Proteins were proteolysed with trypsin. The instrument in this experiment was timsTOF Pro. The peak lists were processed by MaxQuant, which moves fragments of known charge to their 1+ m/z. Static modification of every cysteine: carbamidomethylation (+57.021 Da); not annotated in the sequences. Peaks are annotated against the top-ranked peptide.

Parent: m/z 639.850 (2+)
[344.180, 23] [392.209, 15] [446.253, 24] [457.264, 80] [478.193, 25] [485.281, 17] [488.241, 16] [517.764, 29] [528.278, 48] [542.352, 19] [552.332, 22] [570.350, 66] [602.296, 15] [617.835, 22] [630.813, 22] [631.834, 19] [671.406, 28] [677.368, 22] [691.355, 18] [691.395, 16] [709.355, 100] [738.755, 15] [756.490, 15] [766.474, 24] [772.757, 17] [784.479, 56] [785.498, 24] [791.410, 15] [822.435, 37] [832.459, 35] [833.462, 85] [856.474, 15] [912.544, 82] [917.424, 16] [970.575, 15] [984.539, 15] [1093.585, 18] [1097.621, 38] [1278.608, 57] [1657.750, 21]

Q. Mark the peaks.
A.
709.355	y5
822.435	y6 +L
344.180	b3 +LTE
457.264	b4 +L
570.350	b5 +L
784.479	b6 +K[hydroxyisobutyryl]
912.544	b7 +Q
485.281	b8^2 +G
1097.621	b9 +Q
478.193	y4-NH3
552.332	b5-H2O
766.474	b6-H2O
542.352	a5
756.490	a6
528.278	K[hydroxyisobutyryl]QGQ internal

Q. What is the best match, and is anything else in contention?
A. LTELLK[hydroxyisobutyryl]QGQY
Posterior probability: 0.90

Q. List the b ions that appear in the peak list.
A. b3, b4, b5, b6, b7, b8 and b9.

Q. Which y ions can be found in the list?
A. y5 and y6.

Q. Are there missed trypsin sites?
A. The peptide contains none.

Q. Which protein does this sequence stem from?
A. ATP synthase F(1) complex subunit alpha, mitochondrial (Atp5f1a, Q03265), residues 467 to 476.